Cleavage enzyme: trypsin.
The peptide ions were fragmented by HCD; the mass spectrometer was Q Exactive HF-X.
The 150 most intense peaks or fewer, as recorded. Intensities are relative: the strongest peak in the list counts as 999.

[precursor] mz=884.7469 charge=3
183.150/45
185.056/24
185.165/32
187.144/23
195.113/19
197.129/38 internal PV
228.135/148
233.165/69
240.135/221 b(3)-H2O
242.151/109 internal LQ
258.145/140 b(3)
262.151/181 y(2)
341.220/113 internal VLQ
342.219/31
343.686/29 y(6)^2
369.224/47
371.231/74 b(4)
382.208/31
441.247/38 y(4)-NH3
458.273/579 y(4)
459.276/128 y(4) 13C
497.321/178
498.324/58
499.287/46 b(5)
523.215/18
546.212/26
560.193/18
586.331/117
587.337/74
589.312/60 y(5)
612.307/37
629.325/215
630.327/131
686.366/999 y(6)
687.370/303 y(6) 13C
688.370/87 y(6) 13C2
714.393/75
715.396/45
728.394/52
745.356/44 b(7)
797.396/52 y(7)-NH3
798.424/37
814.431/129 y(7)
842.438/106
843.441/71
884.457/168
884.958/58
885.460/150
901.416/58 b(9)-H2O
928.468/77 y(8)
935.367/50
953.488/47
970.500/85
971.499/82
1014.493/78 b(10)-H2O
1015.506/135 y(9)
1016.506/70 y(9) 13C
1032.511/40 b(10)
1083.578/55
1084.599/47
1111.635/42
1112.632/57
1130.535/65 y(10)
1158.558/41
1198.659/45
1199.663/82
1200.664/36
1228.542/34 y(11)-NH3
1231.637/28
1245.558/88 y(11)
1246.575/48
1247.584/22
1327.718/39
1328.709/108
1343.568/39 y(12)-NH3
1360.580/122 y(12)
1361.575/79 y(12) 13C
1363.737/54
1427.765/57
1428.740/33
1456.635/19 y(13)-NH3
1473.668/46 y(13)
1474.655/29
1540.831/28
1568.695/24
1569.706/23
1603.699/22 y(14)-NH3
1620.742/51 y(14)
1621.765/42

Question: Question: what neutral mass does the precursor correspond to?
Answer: Using (m/z − 1.00728) × 3, the mass is 2651.219 Da.

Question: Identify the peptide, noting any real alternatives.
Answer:
* ASVLQMDSSIFLDDDSNQPMPVSR [0.99]

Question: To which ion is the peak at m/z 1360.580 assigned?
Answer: You are looking at y(12) at m/z 1360.580, which corresponds to the last 12 residues (DDDSNQPMPVSR), charge 1+.

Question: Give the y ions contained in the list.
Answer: y2, y4, y5, y6, y7, y8, y9, y10, y11, y12, y13 and y14.

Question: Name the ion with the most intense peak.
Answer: m/z 686.366 corresponds to y(6), i.e. the last 6 residues (PMPVSR), charge 1+.